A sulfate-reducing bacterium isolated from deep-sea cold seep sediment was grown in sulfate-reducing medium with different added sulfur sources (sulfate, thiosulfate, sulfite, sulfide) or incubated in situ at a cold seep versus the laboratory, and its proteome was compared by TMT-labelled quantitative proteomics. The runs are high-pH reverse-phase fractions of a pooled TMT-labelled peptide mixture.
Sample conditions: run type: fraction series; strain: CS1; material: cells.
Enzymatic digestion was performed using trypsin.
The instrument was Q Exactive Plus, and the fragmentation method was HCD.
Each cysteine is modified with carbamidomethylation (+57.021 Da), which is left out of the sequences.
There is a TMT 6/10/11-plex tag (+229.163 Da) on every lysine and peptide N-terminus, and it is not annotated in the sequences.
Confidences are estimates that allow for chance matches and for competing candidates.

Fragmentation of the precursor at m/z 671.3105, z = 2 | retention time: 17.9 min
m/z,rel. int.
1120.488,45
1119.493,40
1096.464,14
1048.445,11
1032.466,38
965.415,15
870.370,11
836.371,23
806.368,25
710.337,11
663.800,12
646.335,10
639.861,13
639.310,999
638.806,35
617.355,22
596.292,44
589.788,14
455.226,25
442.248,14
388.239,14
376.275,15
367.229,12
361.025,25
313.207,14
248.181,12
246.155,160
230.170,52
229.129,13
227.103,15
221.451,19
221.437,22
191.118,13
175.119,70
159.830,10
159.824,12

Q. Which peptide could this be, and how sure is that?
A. M(ox)EGFCPEAR
Estimated confidence: confident, 99%
Other contenders: none

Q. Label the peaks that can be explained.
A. 639.31 [prec-CH4SO^2]; 246.16 [y2]; 175.12 [y1]; 230.17 [cleaved tag]; 1032.47 [b7-CH4SO]; 806.37 [b5-CH4SO]; 455.23 [y4-NH3]; 836.37 [y7]; 965.42 [y8]; 442.25 [b2-CH4SO]; 1096.46 [b7]; 229.13 [y2-NH3]; 870.37 [b5]; 710.34 [b4]; 646.34 [b4-CH4SO]

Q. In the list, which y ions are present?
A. y1, y2, y7 and y8.

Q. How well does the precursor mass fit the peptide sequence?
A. The computed m/z is 671.3101; the error is therefore +0.6 ppm.